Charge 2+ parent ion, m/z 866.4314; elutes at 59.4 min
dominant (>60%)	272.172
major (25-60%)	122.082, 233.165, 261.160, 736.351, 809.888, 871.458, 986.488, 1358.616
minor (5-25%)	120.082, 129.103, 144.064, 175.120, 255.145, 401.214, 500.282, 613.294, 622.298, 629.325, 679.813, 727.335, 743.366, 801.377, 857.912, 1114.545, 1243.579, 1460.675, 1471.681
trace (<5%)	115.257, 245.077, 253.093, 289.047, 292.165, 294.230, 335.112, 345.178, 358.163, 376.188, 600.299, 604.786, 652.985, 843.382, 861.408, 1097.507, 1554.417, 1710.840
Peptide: IFLDEQDKNEVEPR, confident
Modifications: none
Chemical formula: C75H118N20O27
Calculated monoisotopic mass: 1730.8475 Da
Precursor error: +0.4 ppm
Share of listed intensity explained: 86%
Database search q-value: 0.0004
Measured neutral mass: 1730.848 Da
Explained peaks: 175.120 is y1, 272.172 is y2, 401.214 is y3, 500.282 is y4, 629.325 is y5, 743.366 is y6, 871.458 is y7, 986.488 is y8, 1114.545 is y9, 1243.579 is y10, 622.298 is y10²⁺, 1358.616 is y11, 679.813 is y11²⁺, 1471.681 is y12, 736.351 is y12²⁺, 809.888 is y13²⁺, 261.160 is b2, 861.408 is b7, 1460.675 is b12, 255.145 is y2-NH3, 1097.507 is y9-NH3, 613.294 is y10-H2O²⁺, 801.377 is y13-NH3²⁺, 600.299 is b5-H2O, 843.382 is b7-H2O, 233.165 is a2, 857.912 is precursor-NH3²⁺, 245.077 is internal DE, 358.163 is internal LDE, 376.188 is internal FLD, 120.082 is immonium F

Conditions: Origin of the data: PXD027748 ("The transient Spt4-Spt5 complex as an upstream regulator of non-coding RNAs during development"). The origin of the sample is Paramecium tetraurelia. The study examines the role of the Spt4-Spt5 elongation complex in germline non-coding transcription during meiosis in Paramecium tetraurelia. Cells expressing 3xFLAG-tagged Spt4mB or Spt5m, and control cells, were harvested at the start of the sexual cycle, and anti-FLAG pull-downs were analysed by mass spectrometry to identify interacting proteins. The protein sample was treated with trypsin for digestion. MS used: Q Exactive.